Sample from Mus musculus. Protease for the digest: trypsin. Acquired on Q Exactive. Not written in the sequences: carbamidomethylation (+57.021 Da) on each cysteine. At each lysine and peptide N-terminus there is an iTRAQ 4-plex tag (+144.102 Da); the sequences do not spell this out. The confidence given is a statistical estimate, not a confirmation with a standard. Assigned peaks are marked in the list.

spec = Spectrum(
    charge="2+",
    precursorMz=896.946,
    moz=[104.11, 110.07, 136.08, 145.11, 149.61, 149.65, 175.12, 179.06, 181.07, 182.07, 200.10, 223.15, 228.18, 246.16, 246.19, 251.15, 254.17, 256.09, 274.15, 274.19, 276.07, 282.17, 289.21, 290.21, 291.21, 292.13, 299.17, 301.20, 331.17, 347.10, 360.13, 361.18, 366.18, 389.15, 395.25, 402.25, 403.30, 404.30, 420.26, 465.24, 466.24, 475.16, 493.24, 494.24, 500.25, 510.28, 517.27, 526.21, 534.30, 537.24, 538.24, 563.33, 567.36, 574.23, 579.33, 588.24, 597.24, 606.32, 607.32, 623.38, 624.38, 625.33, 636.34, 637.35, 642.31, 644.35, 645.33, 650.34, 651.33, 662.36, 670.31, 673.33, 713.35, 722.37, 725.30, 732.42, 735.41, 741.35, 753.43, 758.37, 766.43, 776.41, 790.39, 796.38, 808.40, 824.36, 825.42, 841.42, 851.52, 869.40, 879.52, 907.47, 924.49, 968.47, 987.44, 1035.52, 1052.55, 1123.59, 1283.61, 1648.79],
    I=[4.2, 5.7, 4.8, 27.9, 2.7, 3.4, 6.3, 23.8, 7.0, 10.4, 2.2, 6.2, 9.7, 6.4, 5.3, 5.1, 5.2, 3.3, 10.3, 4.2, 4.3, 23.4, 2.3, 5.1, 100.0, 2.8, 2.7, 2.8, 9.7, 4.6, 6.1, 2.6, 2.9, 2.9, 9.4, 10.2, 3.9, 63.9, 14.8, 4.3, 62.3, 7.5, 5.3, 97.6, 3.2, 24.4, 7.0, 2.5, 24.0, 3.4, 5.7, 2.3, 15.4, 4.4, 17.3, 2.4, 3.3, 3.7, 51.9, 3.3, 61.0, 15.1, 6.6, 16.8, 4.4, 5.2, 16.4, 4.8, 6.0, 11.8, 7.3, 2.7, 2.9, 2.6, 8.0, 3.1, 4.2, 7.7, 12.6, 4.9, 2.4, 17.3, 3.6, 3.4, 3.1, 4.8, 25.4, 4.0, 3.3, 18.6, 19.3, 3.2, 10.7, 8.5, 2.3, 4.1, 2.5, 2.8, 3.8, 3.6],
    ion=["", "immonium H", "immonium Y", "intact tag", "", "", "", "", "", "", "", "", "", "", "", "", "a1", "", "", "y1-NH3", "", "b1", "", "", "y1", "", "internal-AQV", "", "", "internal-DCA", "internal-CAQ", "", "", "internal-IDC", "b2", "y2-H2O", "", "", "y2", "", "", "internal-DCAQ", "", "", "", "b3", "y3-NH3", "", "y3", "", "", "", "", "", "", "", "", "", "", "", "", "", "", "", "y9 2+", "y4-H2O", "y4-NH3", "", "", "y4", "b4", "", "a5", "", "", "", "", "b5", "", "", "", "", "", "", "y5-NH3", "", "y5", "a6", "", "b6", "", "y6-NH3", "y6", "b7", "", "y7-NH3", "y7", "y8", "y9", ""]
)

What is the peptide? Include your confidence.
HIDCAQVYQNEK, 0.99

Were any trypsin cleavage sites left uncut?
Zero.

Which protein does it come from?
Aldo-keto reductase family 1 member B1 (Akr1b1, P45376), residues 42 to 53.

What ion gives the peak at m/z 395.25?
The ion b2 gives the peak at m/z 395.25; it corresponds to the first 2 residues (HI), charge 1+.